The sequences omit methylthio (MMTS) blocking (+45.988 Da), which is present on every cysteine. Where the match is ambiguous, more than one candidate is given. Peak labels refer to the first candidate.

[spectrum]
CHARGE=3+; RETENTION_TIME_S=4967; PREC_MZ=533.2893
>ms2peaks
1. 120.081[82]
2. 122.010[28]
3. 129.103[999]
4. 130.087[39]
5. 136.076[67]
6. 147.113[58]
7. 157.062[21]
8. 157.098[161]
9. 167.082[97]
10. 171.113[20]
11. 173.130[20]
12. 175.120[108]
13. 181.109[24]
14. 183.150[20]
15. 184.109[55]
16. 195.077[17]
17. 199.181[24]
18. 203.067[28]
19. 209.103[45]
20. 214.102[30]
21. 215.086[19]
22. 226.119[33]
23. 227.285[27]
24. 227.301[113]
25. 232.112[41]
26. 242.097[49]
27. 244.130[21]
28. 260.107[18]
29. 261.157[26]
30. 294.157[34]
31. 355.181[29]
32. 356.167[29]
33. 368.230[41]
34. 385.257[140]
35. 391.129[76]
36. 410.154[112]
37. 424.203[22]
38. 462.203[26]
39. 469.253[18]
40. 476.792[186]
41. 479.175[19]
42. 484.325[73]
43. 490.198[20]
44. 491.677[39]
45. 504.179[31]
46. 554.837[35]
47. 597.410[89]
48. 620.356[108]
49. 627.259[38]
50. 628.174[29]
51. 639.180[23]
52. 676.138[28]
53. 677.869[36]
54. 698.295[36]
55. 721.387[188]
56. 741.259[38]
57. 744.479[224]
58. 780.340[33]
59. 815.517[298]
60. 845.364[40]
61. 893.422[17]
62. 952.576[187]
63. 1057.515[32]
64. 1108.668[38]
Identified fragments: 175.120 y1, 385.257 y3, 484.325 y4, 597.410 y5, 744.479 y6, 815.517 y7, 952.576 y8, 476.792 y8(2+), 1108.668 y10, 554.837 y10(2+), 620.356 y11(2+), 677.869 y12(2+), 721.387 y13(2+), 157.098 b2, 244.130 b3, 490.198 b5, 368.230 y3-17, 226.119 b3-18, 129.103 a2, 462.203 a5, 181.109 int HA-28, 203.067 int SD, 209.103 int HA, 294.157 int GVH, 391.129 int SDMG, 120.081 immonium F
Plausible peptides:
- GVSDMGVHAFIVPIR [0.99]
PTMs: none; Formula: C72H116N20O19S; Calculated monoisotopic mass: 1596.8446 Da; Share of listed intensity explained: 70%; Observed mass: 1596.846 Da; Order not shown by the fragments: G1-V2, G6-V7, P13-I14

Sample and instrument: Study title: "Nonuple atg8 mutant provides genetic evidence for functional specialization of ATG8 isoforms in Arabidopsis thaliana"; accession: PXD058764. Source species: Arabidopsis thaliana. Conditions of this sample: strain: Col-0; material: seedlings, 7-day-old; extract: streptavidin pull-down of biotinylated proteins, on-bead trypsin digest. Protease used: trypsin. Measured on Orbitrap Exploris 480 (HCD).